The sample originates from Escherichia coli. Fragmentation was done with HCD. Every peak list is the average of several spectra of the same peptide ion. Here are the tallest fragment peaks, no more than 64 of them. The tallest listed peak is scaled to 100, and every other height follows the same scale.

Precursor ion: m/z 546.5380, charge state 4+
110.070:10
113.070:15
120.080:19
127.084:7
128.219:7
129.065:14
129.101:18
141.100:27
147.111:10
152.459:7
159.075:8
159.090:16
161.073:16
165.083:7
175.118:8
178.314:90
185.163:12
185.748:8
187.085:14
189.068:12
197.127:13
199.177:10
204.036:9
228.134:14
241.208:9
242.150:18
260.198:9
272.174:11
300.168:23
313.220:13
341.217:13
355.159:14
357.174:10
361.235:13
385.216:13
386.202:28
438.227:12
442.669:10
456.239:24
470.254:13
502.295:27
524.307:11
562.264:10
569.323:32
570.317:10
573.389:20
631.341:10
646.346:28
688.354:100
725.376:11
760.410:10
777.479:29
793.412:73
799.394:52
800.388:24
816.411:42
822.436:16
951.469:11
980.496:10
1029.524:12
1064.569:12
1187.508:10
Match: AGLVDILGASGAENVQGEVQQK
Estimated confidence: almost certain, 99%
Modified residues: none
Monoisotopic mass: 2182.1230 Da
Bonds covered: 11 of 21
Organism: Escherichia coli
Order taken from the database: A1-G2, L7-E13, N14-V15, V19-Q21
What each peak is: 129.065: b2; 129.101: y1-18; 147.111: y1; 242.150: b3; 313.220: a4; 341.217: b4; 357.174: internal EVQ; 385.216: y3-18; 386.202: y3-17; 438.227: b5-18; 456.239: b5; 502.295: y4; 569.323: b6; 570.317: b6 13C; 631.341: y5; 688.354: y6; 799.394: y7-17; 800.388: y7-17 13C; 816.411: y7; 1029.524: y9